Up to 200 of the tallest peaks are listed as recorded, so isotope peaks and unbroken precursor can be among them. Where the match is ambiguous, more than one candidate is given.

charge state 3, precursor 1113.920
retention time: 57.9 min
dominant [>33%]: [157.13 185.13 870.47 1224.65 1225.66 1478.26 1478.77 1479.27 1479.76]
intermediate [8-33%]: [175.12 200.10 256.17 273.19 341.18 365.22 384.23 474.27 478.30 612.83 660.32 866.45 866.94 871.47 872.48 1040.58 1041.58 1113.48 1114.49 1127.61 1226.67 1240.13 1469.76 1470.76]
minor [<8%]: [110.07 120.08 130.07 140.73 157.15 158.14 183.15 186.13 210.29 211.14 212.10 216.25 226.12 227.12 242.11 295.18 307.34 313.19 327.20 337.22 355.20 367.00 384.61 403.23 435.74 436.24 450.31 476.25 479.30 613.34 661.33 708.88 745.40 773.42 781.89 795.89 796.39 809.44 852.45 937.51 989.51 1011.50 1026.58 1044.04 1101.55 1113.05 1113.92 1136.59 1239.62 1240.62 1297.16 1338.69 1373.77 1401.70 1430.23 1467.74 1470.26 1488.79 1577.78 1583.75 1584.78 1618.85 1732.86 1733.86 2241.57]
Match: AIAQPGPILPSHLNSFIDENPSGLPIGEALDR with an M+1 precursor, 90%
PTMs: none
Explained intensity: 75%
Protein's organism: Homo sapiens
Observed mass: 3338.738 Da (M+1 peak)
Peaks accounted for: 110.07 immonium H, 120.08 immonium F, 157.13 a2, 158.14 a2 M+1, 175.12 y1, 183.15 int PI-CO, 185.13 b2, 186.13 b2 M+1, 200.10 int AQ, 211.14 int PI, 212.10 int NP, 226.12 int QP, 242.11 int PSG, 256.17 b3, 313.19 int IAQ, 355.20 int PSGL, 365.22 int PGPI, 384.23 b4, 403.23 y3, 435.74 y8++, 436.24 y8++ M+1, 474.27 y4, 478.30 int PGPIL, 479.30 int PGPIL M+1, 612.83 y12++, 613.34 y12++ M+1, 660.32 y6, 661.33 y13-NH3++, 773.42 y7, 852.45 y8-H2O, 870.47 y8, 871.47 y8 M+1, 872.48 y8 M+2, 1040.58 y10, 1041.58 y10 M+1, 1127.61 y11, 1224.65 y12, 1225.66 y12 M+1, 1226.67 y12 M+2, 1239.62 y23++, 1240.13 y23++ M+1, 1240.62 y23++ M+2, 1338.69 y13, 1467.74 y14, 1469.76 y28-NH3++, 1470.26 y28-NH3++ M+1, 1470.76 y28-NH3++ M+2, 1478.26 y28++, 1478.77 y28++ M+1, 1479.27 y28++ M+2

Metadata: organism=Homo sapiens. Protease for the digest: trypsin. Precursor fragmentation: HCD.